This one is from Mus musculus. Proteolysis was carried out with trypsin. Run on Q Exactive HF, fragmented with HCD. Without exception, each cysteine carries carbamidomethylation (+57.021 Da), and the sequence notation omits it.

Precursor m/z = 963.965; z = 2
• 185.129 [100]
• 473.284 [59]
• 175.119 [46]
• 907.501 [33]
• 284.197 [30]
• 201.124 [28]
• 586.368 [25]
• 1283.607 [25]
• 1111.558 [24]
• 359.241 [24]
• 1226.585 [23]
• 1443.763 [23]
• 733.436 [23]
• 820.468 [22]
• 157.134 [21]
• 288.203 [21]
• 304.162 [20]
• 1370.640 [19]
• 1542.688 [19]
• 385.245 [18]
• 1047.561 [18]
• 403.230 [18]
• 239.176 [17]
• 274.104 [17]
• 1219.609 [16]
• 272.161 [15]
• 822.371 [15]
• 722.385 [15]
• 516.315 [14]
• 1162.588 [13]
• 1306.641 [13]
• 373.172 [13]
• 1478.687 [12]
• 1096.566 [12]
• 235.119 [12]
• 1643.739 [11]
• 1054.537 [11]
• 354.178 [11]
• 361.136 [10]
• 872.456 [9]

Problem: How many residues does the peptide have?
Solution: 19 residues in total.

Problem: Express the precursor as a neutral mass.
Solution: Neutral mass: 1925.915 Da; formula: (m/z − 1.00728) × 2.

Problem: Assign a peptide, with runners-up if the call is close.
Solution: IAVTGDSGN[Deamidated]GM[Oxidation]SSFINALR
How sure: 99%
Close rivals: none

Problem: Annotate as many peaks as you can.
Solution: b2 = 185.129 | y4 = 473.284 | y1 = 175.119 | y8 = 907.501 | b3 = 284.197 | int. VT = 201.124 | y5 = 586.368 | y12 = 1283.607 | y10 = 1111.558 | y3 = 359.241 | y11 = 1226.585 | y6 = 733.436 | y7 = 820.468 | a2 = 157.134 | y2 = 288.203 | y13 = 1370.640 | y15 = 1542.688 | b4 = 385.245 | y10-CH4SO = 1047.561 | int. TGD = 274.104 | y12-CH4SO = 1219.609 | int. AVT = 272.161 | y16++ = 822.371 | y11-CH4SO = 1162.588 | y13-CH4SO = 1306.641 | int. VTGD = 373.172 | y15-CH4SO = 1478.687 | y16 = 1643.739 | y9 = 1054.537 | int. TGDS = 361.136

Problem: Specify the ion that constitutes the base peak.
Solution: The annotation at m/z 185.129 is b2, which stands for the first 2 residues (IA), charge 1+.

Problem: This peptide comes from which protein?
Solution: Immunity-related GTPase family M protein 2 (Irgm2, A0A140LIF8), residues 67 to 85; the same sequence is also encoded elsewhere (other genes: 2).